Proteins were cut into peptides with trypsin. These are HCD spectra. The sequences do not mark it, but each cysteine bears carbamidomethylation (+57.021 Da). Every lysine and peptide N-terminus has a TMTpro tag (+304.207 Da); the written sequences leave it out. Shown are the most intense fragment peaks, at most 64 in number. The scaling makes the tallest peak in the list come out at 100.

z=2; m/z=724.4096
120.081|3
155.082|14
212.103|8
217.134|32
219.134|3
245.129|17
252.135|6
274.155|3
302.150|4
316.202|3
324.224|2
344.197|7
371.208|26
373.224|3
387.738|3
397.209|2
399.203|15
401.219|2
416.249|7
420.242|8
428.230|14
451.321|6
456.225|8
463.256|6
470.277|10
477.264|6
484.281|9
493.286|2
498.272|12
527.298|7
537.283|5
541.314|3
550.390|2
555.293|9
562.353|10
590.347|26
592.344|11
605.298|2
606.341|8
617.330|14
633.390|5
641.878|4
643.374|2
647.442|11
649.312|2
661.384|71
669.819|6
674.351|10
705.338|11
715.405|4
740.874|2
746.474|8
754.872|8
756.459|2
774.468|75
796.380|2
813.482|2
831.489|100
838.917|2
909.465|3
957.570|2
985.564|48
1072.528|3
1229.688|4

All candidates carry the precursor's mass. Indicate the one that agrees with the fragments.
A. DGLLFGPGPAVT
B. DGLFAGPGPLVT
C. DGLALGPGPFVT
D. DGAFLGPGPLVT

C, peptide DGLALGPGPFVT.

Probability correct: 99%
Interpreted peaks: [(219.134, "y2"), (463.256, "y4"), (617.330, "y6"), (674.351, "y7"), (420.242, "b1"), (477.264, "b2"), (590.347, "b3"), (661.384, "b4"), (774.468, "b5"), (831.489, "b6"), (985.564, "b8"), (1229.688, "b10"), (643.374, "b4-H2O"), (756.459, "b5-H2O"), (813.482, "b6-H2O"), (562.353, "a3"), (633.390, "a4"), (746.474, "a5"), (957.570, "a8"), (715.405, "precursor-H2O^2+"), (155.082, "int GP"), (212.103, "int GPG"), (217.134, "int PF-CO"), (245.129, "int PF"), (252.135, "int PGP"), (302.150, "int GPF"), (344.197, "int PFV"), (399.203, "int PGPF"), (401.219, "int GPFV"), (498.272, "int PGPFV"), (120.081, "imm(F)")]